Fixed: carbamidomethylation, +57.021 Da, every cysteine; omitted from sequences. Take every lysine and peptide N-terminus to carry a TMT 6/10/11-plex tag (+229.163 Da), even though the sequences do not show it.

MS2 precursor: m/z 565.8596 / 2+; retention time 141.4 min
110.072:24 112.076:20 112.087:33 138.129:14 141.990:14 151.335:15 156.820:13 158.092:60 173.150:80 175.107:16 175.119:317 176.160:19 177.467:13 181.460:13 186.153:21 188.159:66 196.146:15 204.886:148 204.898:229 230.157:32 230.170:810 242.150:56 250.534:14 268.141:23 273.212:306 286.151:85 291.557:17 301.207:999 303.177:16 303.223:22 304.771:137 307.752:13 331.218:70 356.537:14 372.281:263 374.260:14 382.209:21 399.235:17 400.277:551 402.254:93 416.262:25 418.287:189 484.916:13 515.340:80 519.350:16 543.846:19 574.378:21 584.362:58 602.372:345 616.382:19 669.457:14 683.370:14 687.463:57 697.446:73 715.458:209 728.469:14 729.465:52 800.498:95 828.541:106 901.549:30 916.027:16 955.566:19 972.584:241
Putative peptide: TALSIIQR
ID confidence: very high, 99%
Mods: only the fixed ones
Molecular formula: C47[13C]4H92N13[15N]O14
Intensity explained: 42%
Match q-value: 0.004
Protein: Myosin (A0A023PPQ5)
Location: 808-815
Neutral mass: 1129.705 Da
Stretches of unproven order: none
Fragment annotation:
175.119,y1+ +R
303.177,y2+ +Q
416.262,y3+ +I
616.382,y5+ +SI
729.465,y6+ +L
800.498,y7+ +A
331.218,b1+ +T
402.254,b2+ +A
515.340,b3+ +L
602.372,b4+ +S
715.458,b5+ +I
828.541,b6+ +I
158.092,y1-NH3+
286.151,y2-NH3+
399.235,y3-NH3+
584.362,b4-H2O+
697.446,b5-H2O+
303.223,a1+
374.260,a2+
574.378,a4+
687.463,a5+
112.087,imm R-NH3
230.170,tag ion

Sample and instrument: Taxon: Platynereis dumerilii. The sample: material: head; time: immature; mixed in run: new moon and free-running full moon, immature heads. The proteins had been digested by trypsin. Spectra from Q Exactive, fragmentation method HCD.